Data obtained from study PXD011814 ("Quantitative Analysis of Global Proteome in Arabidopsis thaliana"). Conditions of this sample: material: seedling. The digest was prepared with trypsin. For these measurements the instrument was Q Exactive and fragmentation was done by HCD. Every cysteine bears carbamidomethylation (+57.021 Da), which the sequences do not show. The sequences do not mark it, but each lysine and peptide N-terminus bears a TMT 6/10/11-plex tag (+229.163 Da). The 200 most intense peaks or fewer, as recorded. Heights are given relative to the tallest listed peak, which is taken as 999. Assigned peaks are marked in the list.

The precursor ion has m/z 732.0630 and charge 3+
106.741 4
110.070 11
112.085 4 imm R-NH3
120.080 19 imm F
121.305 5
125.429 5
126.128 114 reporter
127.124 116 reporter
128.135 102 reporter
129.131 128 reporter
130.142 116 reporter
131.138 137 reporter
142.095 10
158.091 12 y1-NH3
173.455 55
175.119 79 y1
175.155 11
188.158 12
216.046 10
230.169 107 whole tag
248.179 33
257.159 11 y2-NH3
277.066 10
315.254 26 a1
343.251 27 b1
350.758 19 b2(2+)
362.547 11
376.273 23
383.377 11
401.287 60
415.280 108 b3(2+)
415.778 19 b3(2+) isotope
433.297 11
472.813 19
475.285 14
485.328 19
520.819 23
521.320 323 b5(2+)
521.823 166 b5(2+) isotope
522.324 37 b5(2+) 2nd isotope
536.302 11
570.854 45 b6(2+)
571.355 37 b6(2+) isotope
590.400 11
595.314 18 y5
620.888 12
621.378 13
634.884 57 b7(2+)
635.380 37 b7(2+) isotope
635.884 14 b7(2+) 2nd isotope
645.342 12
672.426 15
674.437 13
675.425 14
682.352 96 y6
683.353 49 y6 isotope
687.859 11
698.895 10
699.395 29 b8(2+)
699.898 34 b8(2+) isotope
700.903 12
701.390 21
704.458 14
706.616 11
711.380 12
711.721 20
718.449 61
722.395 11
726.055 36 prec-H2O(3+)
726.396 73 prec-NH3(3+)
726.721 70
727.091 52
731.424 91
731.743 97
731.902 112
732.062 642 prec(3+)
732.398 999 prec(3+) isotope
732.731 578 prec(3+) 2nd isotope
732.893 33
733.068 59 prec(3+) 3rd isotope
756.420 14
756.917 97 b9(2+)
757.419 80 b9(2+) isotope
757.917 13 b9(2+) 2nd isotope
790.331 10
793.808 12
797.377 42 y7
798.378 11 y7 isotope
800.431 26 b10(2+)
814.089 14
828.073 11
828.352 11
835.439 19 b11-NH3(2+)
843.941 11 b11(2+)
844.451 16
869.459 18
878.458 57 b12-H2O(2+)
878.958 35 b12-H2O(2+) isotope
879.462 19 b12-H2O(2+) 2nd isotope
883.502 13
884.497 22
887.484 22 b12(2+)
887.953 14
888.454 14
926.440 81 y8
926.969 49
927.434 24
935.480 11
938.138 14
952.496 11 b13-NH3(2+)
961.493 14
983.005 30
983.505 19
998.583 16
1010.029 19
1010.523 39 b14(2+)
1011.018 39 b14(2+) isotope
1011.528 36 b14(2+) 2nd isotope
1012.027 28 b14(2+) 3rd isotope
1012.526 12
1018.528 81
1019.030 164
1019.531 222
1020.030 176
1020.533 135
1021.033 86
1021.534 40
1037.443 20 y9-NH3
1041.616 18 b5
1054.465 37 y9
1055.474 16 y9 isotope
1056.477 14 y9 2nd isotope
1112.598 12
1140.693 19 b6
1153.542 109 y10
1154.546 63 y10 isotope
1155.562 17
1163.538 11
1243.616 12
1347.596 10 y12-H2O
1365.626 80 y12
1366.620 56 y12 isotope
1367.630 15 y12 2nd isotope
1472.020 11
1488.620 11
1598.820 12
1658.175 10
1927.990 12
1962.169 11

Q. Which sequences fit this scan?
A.
  IKEPDVQEDSSSFVR	secure

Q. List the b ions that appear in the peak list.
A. b1, b2, b3, b5, b6, b7, b8, b9, b10, b11, b12 and b14.